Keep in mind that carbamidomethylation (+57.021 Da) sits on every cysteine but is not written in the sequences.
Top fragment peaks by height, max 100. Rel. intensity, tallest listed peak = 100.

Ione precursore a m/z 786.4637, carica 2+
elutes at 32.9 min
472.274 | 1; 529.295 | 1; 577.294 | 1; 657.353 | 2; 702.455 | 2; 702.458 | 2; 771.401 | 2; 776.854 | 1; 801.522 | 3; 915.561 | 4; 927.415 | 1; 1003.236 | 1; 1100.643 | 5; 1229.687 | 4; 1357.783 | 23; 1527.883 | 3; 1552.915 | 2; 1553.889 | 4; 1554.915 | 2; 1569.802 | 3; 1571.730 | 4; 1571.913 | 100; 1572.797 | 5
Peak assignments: 702.455 y6 | 801.522 y7 | 915.561 y8 | 1100.643 y10 | 1229.687 y11 | 1357.783 y12 | 472.274 b4 | 529.295 b5 | 657.353 b6 | 771.401 b7 | 1571.913 prec
ID: TIKEGQNVTLTVLR [near certain, 99%]
Mods: none
Formula: C68H122N20O22
Mass error: +5.5 ppm
Intensity explained: 84%
Bond coverage: 7 of 13
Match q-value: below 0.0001
Order not fixed by the main ion series: T1-I2, T9-R14

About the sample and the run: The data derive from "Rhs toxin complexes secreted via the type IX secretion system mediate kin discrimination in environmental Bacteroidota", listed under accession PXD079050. The sample derives from Chryseobacterium nematophagum. Sample details: material: culture supernatant (secreted proteins); genotype: wild type; time: overnight culture; extract: TCA precipitation. Enzymatic digestion was performed using trypsin. Acquisition was done on timsTOF HT.